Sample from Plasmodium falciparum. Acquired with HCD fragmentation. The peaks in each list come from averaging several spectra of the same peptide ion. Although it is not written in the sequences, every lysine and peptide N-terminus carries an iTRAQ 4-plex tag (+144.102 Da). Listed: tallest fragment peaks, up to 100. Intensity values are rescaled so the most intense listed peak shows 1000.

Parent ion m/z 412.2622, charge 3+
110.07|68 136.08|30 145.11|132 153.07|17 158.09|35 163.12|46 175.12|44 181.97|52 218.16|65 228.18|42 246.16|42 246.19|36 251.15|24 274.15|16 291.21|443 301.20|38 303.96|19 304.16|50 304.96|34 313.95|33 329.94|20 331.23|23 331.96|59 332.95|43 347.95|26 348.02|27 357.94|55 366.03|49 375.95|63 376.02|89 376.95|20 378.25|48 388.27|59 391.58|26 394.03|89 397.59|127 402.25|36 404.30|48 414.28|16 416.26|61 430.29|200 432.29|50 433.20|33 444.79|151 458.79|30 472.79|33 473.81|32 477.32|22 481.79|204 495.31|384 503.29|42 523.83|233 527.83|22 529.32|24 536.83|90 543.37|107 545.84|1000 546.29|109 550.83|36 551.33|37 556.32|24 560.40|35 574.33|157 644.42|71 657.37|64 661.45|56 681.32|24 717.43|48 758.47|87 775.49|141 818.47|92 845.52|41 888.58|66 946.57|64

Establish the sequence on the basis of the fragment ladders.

At charge 3+, a precursor m/z of 412.2622 gives a neutral mass of 1233.765 Da.

y ladder as read from the C-terminus, with water plus a proton (19.018) as the base:
y1 291.21: +272.19 = K(+144.10)
y3 560.40: +269.19 = a gap consistent with L/I + R
y4 661.45: +101.05 = T
y5 775.49: +114.04 = N
y6 888.58: +113.09 = L/I
Gap between the last y ion and the whole peptide (MH+): 346.19 = a gap consistent with A + M, or C + V, or T + T, after taking off the terminal +144.10

b fragments, read from the N-terminus, starting with one proton (1.007):
b1 246.16: +245.15 = T with the terminal +144.10
b ion 574.33: +328.17 = a gap that this step does not resolve

From b 246.16, y 888.58 and the neutral mass: 101.04 = T

So far the sequence reads TTLNT<269.19>K, with masses in place of the unread parts. L is written for L/I.

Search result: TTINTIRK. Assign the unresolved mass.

269.19 = IR (calculated 269.185)
Its calculated mass is 1233.765 Da, and the precursor gives 1233.765.

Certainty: 0.99
Peak assignments:
145.11,whole tag
218.16,a1
246.16,b1
291.21,y1
331.23,y4++
430.29,y2-NH3
432.29,a3
444.79,y6++
472.79,b7++
495.31,y7++
543.37,y3-NH3
556.32,b4-H2O
560.40,y3
574.33,b4
644.42,y4-NH3
657.37,b5-H2O
661.45,y4
758.47,y5-NH3
775.49,y5
888.58,y6